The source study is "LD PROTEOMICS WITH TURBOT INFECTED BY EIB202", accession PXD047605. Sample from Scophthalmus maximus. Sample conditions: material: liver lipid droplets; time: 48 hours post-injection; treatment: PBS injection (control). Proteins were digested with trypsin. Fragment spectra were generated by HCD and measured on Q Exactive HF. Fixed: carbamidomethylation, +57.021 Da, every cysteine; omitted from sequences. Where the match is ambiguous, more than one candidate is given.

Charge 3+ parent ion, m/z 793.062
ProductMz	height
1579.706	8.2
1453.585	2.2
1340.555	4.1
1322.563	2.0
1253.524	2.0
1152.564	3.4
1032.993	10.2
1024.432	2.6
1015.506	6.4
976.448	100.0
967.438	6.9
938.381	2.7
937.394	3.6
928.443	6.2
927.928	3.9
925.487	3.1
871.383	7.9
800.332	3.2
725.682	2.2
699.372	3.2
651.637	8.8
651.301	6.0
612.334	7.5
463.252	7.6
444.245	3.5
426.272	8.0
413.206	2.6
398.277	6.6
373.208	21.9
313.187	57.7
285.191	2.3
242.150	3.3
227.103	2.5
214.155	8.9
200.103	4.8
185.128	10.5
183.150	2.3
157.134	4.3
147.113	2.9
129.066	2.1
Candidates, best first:
1. LAQIPLSDEEEHSGTASPAAPEK, 0.90
Formula: C101H161N27O39
Calculated monoisotopic mass: 2376.1445 Da
Explained intensity: 81%
Order taken from the database: L1-A2, S7-E11, S13-A16, P18-A19, P21-E22
Fragment matches: [(147.113, "y1+"), (373.208, "y3+"), (444.245, "y4+"), (612.334, "y6+"), (699.372, "y7+"), (1015.506, "y11+"), (1152.564, "y12+"), (871.383, "y17++"), (927.928, "y18++"), (976.448, "y19++"), (1032.993, "y20++"), (185.128, "b2+"), (313.187, "b3+"), (426.272, "b4+"), (967.438, "y19-H2O++"), (157.134, "a2+"), (285.191, "a3+"), (398.277, "a4+"), (200.103, "int AQ"), (214.155, "int QI-CO"), (227.103, "int PE"), (242.150, "int QI"), (413.206, "int PLSD")]